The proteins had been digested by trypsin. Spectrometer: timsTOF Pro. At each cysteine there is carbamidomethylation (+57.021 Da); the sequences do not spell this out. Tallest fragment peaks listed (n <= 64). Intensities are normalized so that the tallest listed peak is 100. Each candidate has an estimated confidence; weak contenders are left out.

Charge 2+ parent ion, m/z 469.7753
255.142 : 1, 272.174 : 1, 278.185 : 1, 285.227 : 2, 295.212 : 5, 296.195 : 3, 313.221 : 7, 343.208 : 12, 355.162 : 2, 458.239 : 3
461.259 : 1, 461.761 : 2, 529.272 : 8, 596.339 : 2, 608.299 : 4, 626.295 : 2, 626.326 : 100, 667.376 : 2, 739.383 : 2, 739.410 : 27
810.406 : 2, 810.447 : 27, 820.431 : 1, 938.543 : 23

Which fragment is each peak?
y(2) at 272.174 | y(3) at 343.208 | y(4) at 458.239 | y(5) at 529.272 | y(6) at 626.326 | y(7) at 739.410 | y(8) at 810.447 | b(3) at 313.221 | b(6) at 596.339 | b(7) at 667.376 | y(2)-NH3 at 255.142 | b(3)-H2O at 295.212 | b(3)-NH3 at 296.195 | a(3) at 285.227 | parent-NH3 2+ at 461.259 | parent at 938.543 | int. PADA at 355.162

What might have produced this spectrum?
KALPADAPR
Estimated confidence: near certain